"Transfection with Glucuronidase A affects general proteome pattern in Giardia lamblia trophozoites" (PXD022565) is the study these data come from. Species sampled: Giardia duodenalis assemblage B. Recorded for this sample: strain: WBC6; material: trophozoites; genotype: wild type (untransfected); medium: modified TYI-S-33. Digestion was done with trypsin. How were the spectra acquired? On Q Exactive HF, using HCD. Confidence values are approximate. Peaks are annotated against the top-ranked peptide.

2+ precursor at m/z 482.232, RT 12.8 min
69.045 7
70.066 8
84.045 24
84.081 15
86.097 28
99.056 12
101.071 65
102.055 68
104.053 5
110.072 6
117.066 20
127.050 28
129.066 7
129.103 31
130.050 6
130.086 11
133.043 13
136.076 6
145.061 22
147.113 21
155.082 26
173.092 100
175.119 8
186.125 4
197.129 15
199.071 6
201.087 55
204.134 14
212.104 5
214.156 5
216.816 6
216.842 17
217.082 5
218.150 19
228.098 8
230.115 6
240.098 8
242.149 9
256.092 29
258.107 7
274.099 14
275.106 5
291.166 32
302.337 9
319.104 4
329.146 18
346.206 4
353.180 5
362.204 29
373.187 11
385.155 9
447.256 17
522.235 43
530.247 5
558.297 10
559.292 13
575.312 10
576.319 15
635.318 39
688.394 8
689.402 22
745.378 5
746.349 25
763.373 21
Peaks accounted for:
147.113  y1
204.134  y2
291.166  y3
362.204  y4
522.235  y5
635.318  y6
763.373  y7
201.087  b2
329.146  b3
129.103  y1-H2O
130.086  y1-NH3
186.125  y2-H2O
746.349  y7-NH3
373.187  y7-H2O++
173.092  a2
84.045  imm E-H2O
84.081  imm K-NH3
86.097  imm L/I
101.071  imm Q
102.055  imm E
133.043  imm C(cam)
Top hit: AEQLC[Carbamidomethyl]ASGK - near certain
Modified residues: carbamidomethylation on C5
Chemical formula: C38H66N12O15S
Cleavages seen: 7 of 8
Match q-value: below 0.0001
Measured neutral mass: 962.449 Da